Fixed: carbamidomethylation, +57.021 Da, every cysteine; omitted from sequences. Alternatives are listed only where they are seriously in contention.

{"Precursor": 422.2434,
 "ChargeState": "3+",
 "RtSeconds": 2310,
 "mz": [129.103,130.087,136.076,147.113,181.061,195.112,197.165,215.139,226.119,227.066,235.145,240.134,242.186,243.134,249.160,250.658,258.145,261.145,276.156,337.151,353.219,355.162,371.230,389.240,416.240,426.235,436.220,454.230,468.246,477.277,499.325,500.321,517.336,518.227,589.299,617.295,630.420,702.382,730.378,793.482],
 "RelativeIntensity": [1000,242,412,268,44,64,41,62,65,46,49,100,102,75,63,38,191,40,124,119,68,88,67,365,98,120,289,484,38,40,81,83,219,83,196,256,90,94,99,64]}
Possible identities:
1. EDKVYLKLEK (99%)
Modified residues: none
Formula: C58H97N13O18
Calculated monoisotopic mass: 1263.7075 Da
Precursor error: +0.7 ppm
Explained intensity: 74%
Stretches of unproven order: E1-V4
Identified fragments: y1 at 147.113, y2 at 276.156, y3 at 389.240, y4 at 517.336, y5 at 630.420, y6 at 793.482, y1-H2O at 129.103, y1-NH3 at 130.087, y2-H2O at 258.145, y3-H2O at 371.230, y4-H2O at 499.325, y4-NH3^2 at 250.658, b2-H2O at 227.066, b3-H2O at 355.162, b4-H2O at 454.230, b5-H2O at 617.295, b6-H2O at 730.378, precursor-H2O^3 at 416.240, int. LE-CO at 215.139, int. LK at 242.186, int. LE at 243.134, imm. Y at 136.076

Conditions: The sample was taken from Homo sapiens. The peptides result from digestion with trypsin. MS2 fragmentation method: HCD.